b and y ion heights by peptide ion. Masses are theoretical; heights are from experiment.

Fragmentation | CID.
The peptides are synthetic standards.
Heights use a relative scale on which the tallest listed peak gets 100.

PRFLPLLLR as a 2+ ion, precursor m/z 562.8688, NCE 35
- (175.119, 28) [y1+]
- (254.161, 36) [b2+]
- (257.660, 1) [b4++]
- (257.689, 1) [y4++]
- (288.203, 9) [y2+]
- (306.187, 7) [b5++]
- (306.216, 7) [y5++]
- (362.729, 8) [b6++]
- (362.758, 8) [y6++]
- (401.230, 11) [b3+]
- (401.287, 11) [y3+]
- (419.271, 19) [b7++]
- (436.292, 3) [y7++]
- (475.813, 4) [b8++]
- (514.314, 40) [b4+]
- (514.342, 40) [y8++]
- (514.371, 40) [y4+]
- (611.366, 68) [b5+]
- (611.424, 68) [y5+]
- (724.450, 60) [b6+]
- (724.508, 60) [y6+]
- (837.535, 58) [b7+]
- (871.576, 100) [y7+]
- (950.619, 62) [b8+]
- (1027.677, 1) [y8+]

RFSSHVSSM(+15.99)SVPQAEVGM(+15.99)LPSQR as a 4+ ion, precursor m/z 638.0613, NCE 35
- (196.108, 1) [b3++]
- (205.771, 1) [b5+++]
- (244.135, 8) [y4++]
- (300.677, 4) [y5++]
- (303.178, 3) [y2+]
- (304.177, 5) [b2+]
- (308.154, 1) [b5++]
- (357.688, 1) [b6++]
- (374.195, 5) [y6++]
- (390.210, 11) [y3+]
- (391.209, 4) [b3+]
- (401.204, 2) [b7++]
- (402.705, 12) [y7++]
- (440.212, 5) [b12+++]
- (444.720, 5) [b8++]
- (452.239, 32) [y8++]
- (478.241, 4) [b4+]
- (487.262, 96) [y4+]
- (506.577, 27) [b14+++]
- (516.761, 16) [y9++]
- (518.237, 11) [b9++]
- (549.591, 88) [b15+++]
- (552.279, 28) [y10++]
- (561.753, 14) [b10++]
- (582.614, 46) [b16+++]
- (600.346, 39) [y5+]
- (601.621, 63) [b17+++]
- (611.288, 60) [b11++]
- (615.300, 23) [b5+]
- (616.309, 17) [y11++]
- (650.633, 62) [b18+++]
- (688.328, 50) [b19+++]
- (720.346, 13) [y20+++]
- (720.679, 13) [b20+++]
- (723.843, 12) [b13++]
- (747.382, 22) [y6+]
- (749.356, 5) [y21+++]
- (759.362, 35) [b14++]
- (792.375, 15) [b22+++]
- (798.379, 9) [y22+++]
- (801.400, 11) [b7+]
- (804.403, 64) [y7+]
- (823.883, 100) [b15++]
- (831.403, 6) [y15++]
- (873.417, 27) [b16++]
- (874.919, 11) [y16++]
- (888.432, 7) [b8+]
- (901.928, 18) [b17++]
- (903.472, 26) [y8+]
- (918.435, 50) [y17++]
- (967.969, 1) [y18++]
- (975.446, 52) [b18++]
- (1031.988, 10) [b19++]
- (1032.514, 18) [y9+]
- (1080.514, 1) [b20++]
- (1103.551, 3) [y10+]
- (1122.500, 1) [b10+]
- (1123.531, 1) [y21++]
- (1188.060, 1) [b22++]
- (1197.065, 1) [y22++]
- (1221.568, 3) [b11+]

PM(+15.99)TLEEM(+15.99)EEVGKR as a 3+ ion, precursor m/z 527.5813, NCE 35
- (152.111, 1) [y2++]
- (175.119, 7) [y1+]
- (230.156, 5) [y4++]
- (245.095, 16) [b2+]
- (294.677, 4) [y5++]
- (303.214, 3) [y2+]
- (346.143, 7) [b3+]
- (359.198, 5) [y6++]
- (360.235, 30) [y3+]
- (432.716, 26) [y7++]
- (459.227, 40) [b4+]
- (459.304, 40) [y4+]
- (497.237, 14) [y8++]
- (561.758, 13) [y9++]
- (588.270, 37) [b5+]
- (588.346, 37) [y5+]
- (618.300, 10) [y10++]
- (668.824, 100) [y11++]
- (703.813, 2) [b12++]
- (717.312, 35) [b6+]
- (717.389, 35) [y6+]
- (742.342, 30) [y12++]
- (864.348, 6) [b7+]
- (864.424, 6) [y7+]
- (993.390, 7) [b8+]
- (993.467, 7) [y8+]
- (1122.433, 5) [b9+]
- (1122.510, 5) [y9+]
- (1221.501, 1) [b10+]
- (1235.594, 1) [y10+]
- (1278.523, 1) [b11+]

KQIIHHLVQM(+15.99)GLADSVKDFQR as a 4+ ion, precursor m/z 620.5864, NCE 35
- (175.119, 3) [y1+]
- (207.467, 1) [b5+++]
- (242.168, 3) [b4++]
- (253.154, 2) [b6+++]
- (257.161, 4) [b2+]
- (283.140, 2) [y4++]
- (290.848, 1) [b7+++]
- (293.828, 2) [y7+++]
- (303.178, 6) [y2+]
- (323.871, 2) [b8+++]
- (332.170, 3) [y8+++]
- (347.188, 9) [y5++]
- (370.245, 10) [b3+]
- (379.227, 10) [b6++]
- (393.544, 2) [y10+++]
- (396.722, 5) [y6++]
- (412.551, 6) [y11+++]
- (415.569, 4) [b10+++]
- (434.576, 6) [b11+++]
- (435.769, 32) [b7++]
- (440.238, 37) [y7++]
- (450.246, 21) [y3+]
- (461.563, 6) [y12+++]
- (472.271, 6) [b12+++]
- (483.329, 12) [b4+]
- (485.303, 26) [b8++]
- (497.751, 12) [y8++]
- (504.249, 16) [y13+++]
- (533.270, 19) [y9++]
- (534.292, 12) [b14+++]
- (537.272, 10) [y14+++]
- (549.333, 15) [b9++]
- (563.303, 16) [b15+++]
- (565.273, 46) [y4+]
- (596.326, 38) [b16+++]
- (620.653, 1) [y16+++]
- (651.361, 22) [b11++]
- (666.339, 31) [y17+++]
- (677.367, 18) [b18+++]
- (691.840, 11) [y12++]
- (693.368, 34) [y5+]
- (704.034, 14) [y18+++]
- (707.903, 12) [b12++]
- (726.389, 13) [b19+++]
- (741.728, 52) [y19+++]
- (743.422, 18) [b13++]
- (755.870, 22) [y13++]
- (757.447, 37) [b6+]
- (769.076, 16) [b20+++]
- (784.414, 100) [y20+++]
- (792.436, 16) [y6+]
- (800.935, 27) [b14++]
- (805.404, 70) [y14++]
- (844.451, 21) [b15++]
- (861.946, 19) [y15++]
- (870.531, 8) [b7+]
- (879.468, 12) [y7+]
- (893.985, 7) [b16++]
- (930.475, 11) [y16++]
- (969.599, 5) [b8+]
- (994.495, 8) [y8+]
- (1015.546, 2) [b18++]
- (1055.547, 3) [y18++]
- (1065.532, 8) [y9+]
- (1097.658, 1) [b9+]
- (1178.616, 1) [y10+]
- (1235.638, 2) [y11+]
- (1244.693, 1) [b10+]
- (1382.673, 1) [y12+]
- (1414.799, 1) [b12+]
- (1485.836, 1) [b13+]
- (1600.863, 1) [b14+]
- (1609.800, 1) [y14+]

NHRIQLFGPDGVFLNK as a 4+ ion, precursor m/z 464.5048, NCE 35
- (147.113, 1) [y1+]
- (174.436, 1) [b4+++]
- (187.624, 1) [y3++]
- (204.609, 1) [b3++]
- (217.122, 1) [b5+++]
- (252.109, 1) [b2+]
- (254.817, 1) [b6+++]
- (261.151, 38) [b4++]
- (261.156, 38) [y2+]
- (261.158, 38) [y4++]
- (310.692, 3) [y5++]
- (325.180, 1) [b5++]
- (339.203, 2) [y6++]
- (355.198, 1) [b9+++]
- (374.240, 21) [y3+]
- (381.722, 1) [b6++]
- (393.540, 4) [b10+++]
- (408.210, 2) [b3+]
- (412.548, 7) [b11+++]
- (445.243, 2) [y8++]
- (445.570, 2) [b12+++]
- (455.256, 5) [b7++]
- (473.753, 1) [y9++]
- (483.767, 5) [b8++]
- (494.593, 13) [b13+++]
- (521.294, 100) [b4+]
- (521.308, 100) [y4+]
- (532.288, 3) [b14+++]
- (532.293, 3) [b9++]
- (535.303, 1) [y14+++]
- (547.287, 1) [y10++]
- (570.302, 1) [b15+++]
- (580.990, 1) [y15+++]
- (589.807, 6) [b10++]
- (603.830, 3) [y11++]
- (618.318, 74) [b11++]
- (620.377, 1) [y5+]
- (649.353, 1) [b5+]
- (667.852, 38) [b12++]
- (667.859, 38) [y12++]
- (677.398, 1) [y6+]
- (724.401, 1) [y13++]
- (741.386, 2) [b13++]
- (762.437, 1) [b6+]
- (792.425, 1) [y7+]
- (889.478, 1) [y8+]
- (909.505, 1) [b7+]
- (946.499, 1) [y9+]
- (966.527, 1) [b8+]
- (1063.580, 1) [b9+]